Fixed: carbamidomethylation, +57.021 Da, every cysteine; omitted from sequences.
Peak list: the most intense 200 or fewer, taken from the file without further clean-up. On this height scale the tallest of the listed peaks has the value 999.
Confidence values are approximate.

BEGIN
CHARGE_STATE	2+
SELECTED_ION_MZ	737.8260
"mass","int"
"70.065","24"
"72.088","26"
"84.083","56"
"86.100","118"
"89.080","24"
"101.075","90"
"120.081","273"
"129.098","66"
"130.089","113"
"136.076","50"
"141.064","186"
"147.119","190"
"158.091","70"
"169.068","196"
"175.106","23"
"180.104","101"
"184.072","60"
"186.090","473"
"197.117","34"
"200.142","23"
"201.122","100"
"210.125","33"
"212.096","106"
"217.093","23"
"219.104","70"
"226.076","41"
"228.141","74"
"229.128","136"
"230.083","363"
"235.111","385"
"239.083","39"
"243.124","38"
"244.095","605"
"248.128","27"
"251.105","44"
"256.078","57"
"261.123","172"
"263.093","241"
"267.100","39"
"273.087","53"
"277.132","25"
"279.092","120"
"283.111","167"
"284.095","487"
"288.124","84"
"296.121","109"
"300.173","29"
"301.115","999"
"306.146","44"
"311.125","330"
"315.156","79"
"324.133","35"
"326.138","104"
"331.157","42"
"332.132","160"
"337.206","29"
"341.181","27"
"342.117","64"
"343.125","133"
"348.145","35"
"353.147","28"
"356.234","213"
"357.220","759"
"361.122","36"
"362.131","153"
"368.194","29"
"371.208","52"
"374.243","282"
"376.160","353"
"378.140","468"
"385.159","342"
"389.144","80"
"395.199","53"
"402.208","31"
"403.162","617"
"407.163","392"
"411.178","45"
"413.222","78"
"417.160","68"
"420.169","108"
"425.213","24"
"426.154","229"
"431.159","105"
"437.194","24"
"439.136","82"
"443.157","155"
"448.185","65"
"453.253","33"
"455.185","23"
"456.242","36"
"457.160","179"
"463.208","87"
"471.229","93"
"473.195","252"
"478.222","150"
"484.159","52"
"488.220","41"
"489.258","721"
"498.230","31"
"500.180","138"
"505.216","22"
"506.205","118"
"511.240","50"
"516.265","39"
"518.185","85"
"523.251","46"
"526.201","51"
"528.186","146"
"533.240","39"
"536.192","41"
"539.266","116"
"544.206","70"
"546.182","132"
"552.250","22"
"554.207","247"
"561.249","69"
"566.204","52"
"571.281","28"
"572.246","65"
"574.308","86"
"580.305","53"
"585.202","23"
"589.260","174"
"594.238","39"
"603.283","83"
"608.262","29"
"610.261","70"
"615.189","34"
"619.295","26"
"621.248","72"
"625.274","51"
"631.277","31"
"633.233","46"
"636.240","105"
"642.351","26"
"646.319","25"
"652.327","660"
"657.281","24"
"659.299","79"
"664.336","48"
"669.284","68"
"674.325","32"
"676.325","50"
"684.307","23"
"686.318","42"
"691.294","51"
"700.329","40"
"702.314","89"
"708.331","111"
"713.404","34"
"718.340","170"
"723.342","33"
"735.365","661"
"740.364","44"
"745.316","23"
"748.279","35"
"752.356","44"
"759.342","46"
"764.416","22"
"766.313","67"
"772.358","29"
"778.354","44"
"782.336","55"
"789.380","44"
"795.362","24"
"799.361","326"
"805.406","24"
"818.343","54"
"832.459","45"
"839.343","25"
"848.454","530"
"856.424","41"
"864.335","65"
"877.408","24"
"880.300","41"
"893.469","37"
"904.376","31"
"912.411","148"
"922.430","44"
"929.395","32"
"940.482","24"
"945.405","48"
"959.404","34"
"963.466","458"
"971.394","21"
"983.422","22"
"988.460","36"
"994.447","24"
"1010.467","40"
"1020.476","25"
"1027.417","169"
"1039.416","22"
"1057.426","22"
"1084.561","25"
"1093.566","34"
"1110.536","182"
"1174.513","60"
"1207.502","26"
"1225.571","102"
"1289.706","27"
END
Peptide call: ANDFDLM[Oxidation]YDQVK
How sure: 99%
Could also be: none close
Elemental formula: C64H95N15O23S; Share of listed intensity explained: 38%; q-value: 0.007; Measured neutral mass: 1473.637 Da; Residues whose order the peaks leave open: D5-L6, Q10-V11
Identified fragments: 147.12 -> y(1)+, 374.24 -> y(3)+, 489.26 -> y(4)+, 652.33 -> y(5)+, 799.36 -> y(6)+, 1174.51 -> y(9)+, 702.31 -> y(11)++, 186.09 -> b(2)+, 301.12 -> b(3)+, 448.19 -> b(4)+, 130.09 -> y(1)-NH3+, 356.23 -> y(3)-H2O+, 357.22 -> y(3)-NH3+, 735.37 -> y(6)-CH4SO+, 782.34 -> y(6)-NH3+, 848.45 -> y(7)-CH4SO+, 1010.47 -> y(8)-NH3+, 1110.54 -> y(9)-CH4SO+, 1225.57 -> y(10)-CH4SO+, 283.11 -> b(3)-H2O+, 284.10 -> b(3)-NH3+, 431.16 -> b(4)-NH3+, 546.18 -> b(5)-NH3+, 759.34 -> b(7)-CH4SO+, 158.09 -> a(2)+, 376.16 -> int DLM[Oxidation], 407.16 -> int YDQ, 84.08 -> imm. K-NH3, 120.08 -> imm. F, 136.08 -> imm. Y

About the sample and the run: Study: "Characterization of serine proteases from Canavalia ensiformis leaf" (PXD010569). Sample: Canavalia ensiformis. The sample: run type: fraction series; material: leaf; extract: water extract, benzamidine-sepharose affinity eluate (serine protease enriched); fraction: gel band 8. Digested with trypsin. The mass spectrometer used for acquisition was Q-Tof micro.